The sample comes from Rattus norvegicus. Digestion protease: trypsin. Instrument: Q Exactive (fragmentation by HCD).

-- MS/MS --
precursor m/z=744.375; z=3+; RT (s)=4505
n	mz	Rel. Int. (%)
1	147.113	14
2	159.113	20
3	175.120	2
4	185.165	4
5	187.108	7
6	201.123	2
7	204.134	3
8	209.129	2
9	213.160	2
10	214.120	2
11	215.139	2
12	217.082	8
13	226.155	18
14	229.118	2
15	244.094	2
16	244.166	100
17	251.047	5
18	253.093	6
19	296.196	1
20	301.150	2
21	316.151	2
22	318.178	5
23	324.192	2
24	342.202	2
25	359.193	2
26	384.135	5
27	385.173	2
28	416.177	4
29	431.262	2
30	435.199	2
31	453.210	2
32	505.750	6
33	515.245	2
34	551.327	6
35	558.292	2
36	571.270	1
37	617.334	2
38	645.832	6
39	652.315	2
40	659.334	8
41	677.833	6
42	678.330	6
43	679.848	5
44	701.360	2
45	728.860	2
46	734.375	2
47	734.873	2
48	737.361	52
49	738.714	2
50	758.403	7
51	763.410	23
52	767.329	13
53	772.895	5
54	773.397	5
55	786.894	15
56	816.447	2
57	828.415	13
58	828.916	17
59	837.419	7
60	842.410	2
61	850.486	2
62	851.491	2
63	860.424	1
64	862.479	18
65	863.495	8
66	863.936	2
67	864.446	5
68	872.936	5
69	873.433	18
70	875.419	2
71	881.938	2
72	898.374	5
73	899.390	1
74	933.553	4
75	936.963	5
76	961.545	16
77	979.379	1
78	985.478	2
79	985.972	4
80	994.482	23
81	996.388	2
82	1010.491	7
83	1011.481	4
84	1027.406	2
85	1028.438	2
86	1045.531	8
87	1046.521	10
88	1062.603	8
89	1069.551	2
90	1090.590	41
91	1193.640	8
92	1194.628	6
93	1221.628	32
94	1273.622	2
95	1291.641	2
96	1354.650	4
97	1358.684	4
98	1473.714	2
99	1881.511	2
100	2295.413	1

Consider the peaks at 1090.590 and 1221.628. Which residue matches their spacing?
That is a gap of 131.038, so it matches methionine (M) (residue mass 131.040).

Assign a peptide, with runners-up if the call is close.
* (-17.03)-QLVARPDVVEMHDVTAQDPK [0.99]

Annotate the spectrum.
y1 (147.11) | y2 (244.17) | y3 (359.19) | y5 (558.29) | y6 (659.33) | y7 (758.40) | y8 (873.43) | y9 (1010.49) | y9²⁺ (505.75) | y10²⁺ (571.27) | b3 (324.19) | b5 (551.33) | b7 (763.41) | b8 (862.48) | b9 (961.55) | b10 (1090.59) | b11 (1221.63) | b12 (1358.68) | b12²⁺ (679.85) | b13 (1473.71) | b13²⁺ (737.36) | b14²⁺ (786.89) | b15²⁺ (837.42) | b16²⁺ (872.94) | b17²⁺ (936.96) | b18²⁺ (994.48) | y2-H2O (226.16) | b15-H2O²⁺ (828.42) | b16-H2O²⁺ (863.94) | b18-H2O²⁺ (985.48) | b18-NH3²⁺ (985.97) | a3 (296.20) | a9 (933.55) | a11 (1193.64) | LV-CO internal (185.17) | VT internal (201.12) | LV internal (213.16) | VE internal (229.12) | QD internal (244.09) | HD internal (253.09) | TAQ internal (301.15) | DVT internal (316.15) | MHD internal (384.14) | TAQD internal (416.18) | HDVT internal (453.21) | b15-H2O²⁺+i (828.92)

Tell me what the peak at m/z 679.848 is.
You are looking at b12²⁺ at m/z 679.848, which corresponds to the first 12 residues (QLVARPDVVEMH), charge 2+.